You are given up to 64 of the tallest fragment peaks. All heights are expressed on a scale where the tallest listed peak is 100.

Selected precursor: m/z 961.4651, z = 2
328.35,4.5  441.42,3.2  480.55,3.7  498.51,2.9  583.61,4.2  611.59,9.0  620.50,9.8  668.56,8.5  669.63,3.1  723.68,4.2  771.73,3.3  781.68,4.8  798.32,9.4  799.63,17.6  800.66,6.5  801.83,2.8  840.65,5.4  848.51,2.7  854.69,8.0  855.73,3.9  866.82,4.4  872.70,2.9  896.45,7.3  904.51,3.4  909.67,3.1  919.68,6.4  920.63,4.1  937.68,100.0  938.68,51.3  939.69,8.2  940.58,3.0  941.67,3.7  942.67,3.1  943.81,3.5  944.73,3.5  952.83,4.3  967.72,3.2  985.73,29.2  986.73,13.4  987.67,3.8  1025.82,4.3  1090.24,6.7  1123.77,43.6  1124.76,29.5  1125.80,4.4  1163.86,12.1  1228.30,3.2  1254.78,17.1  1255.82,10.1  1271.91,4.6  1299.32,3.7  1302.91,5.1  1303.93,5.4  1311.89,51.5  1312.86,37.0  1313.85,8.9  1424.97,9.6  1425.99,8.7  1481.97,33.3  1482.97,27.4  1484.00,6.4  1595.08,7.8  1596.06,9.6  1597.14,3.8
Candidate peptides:
#1 MPVIGLGMWPGYSQEEK, 0.99
Theoretical neutral mass: 1920.9114 Da | Explained intensity: 81% | Cleavages seen: 9 of 16 | Taxon: Selaginella moellendorffii
Annotation: 620.50 y5, 840.65 y7, 937.68 y8, 1123.77 y9, 1254.78 y10, 1311.89 y11, 1424.97 y12, 1481.97 y13, 1595.08 y14, 798.32 y14(2+), 328.35 b3, 441.42 b4, 498.51 b5, 611.59 b6, 668.56 b7, 799.63 b8, 985.73 b9, 1302.91 b12, 919.68 y8-18, 480.55 b5-18, 781.68 b8-18, 967.72 b9-18, 583.61 a6, 771.73 a8, 952.83 parent-18(2+), 669.63 b7+i, 800.66 b8+i, 938.68 y8+i, 986.73 b9+i, 1124.76 y9+i, 1255.82 y10+i, 1312.86 y11+i, 1425.99 y12+i, 1482.97 y13+i, 1596.06 y14+i

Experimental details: Sample origin: Selaginella moellendorffii. Sample conditions: run type: fraction series; material: green tissue; extract: native protein extract, size exclusion chromatography; fraction: SEC fraction 26. Digested with trypsin. The peptides were measured on Orbitrap Fusion Lumos. Low-resolution MS/MS; allow 0.5 m/z on fragment masses.